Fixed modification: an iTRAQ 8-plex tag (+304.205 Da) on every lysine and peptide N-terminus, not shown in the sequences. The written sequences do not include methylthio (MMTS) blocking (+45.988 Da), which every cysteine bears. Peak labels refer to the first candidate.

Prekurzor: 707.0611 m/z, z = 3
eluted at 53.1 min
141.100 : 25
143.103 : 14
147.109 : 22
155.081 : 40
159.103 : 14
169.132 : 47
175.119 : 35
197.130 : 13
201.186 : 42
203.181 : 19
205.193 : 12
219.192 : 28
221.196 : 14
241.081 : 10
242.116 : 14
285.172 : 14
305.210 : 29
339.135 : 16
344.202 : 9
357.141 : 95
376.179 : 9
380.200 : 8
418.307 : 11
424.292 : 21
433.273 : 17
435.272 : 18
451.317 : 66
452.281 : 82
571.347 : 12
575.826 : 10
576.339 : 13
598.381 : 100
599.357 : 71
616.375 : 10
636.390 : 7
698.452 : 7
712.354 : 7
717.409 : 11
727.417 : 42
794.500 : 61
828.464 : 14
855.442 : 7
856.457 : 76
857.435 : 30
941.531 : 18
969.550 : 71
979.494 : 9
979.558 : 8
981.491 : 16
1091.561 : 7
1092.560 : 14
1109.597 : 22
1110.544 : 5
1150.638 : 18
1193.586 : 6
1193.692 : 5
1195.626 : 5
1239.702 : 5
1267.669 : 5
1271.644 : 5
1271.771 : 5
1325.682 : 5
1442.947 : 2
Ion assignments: 451.317 y1, 598.381 y2, 794.500 y4, 1150.638 y8, 575.826 y8^2, 452.281 b1, 599.357 b2, 727.417 b3, 856.457 b4, 969.550 b5, 1325.682 b9, 979.558 y6-17, 424.292 a1, 571.347 a2, 155.081 internal PG, 169.132 internal PV-28, 197.130 internal PV, 242.116 internal PGS, 357.141 internal PGSD
Best match: FFQELPGSDPVFK
Conf.: 99%
Modified residues: only the fixed ones; Molecular formula: C87[13C]14H151N21[15N]2O26; Calculated mass: 2118.1611 Da; Mass error: +0.2 ppm; Intensity explained: 59%; Bond coverage: 8 of 12; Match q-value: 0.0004; Neutral mass: 2118.161 Da

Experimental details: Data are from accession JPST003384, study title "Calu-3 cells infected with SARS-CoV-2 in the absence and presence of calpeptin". The sample material stems from Homo sapiens. Recorded for this sample: strain: Calu-3; material: cells. The digesting enzyme was trypsin. Acquisition instrument: TripleTOF 5600.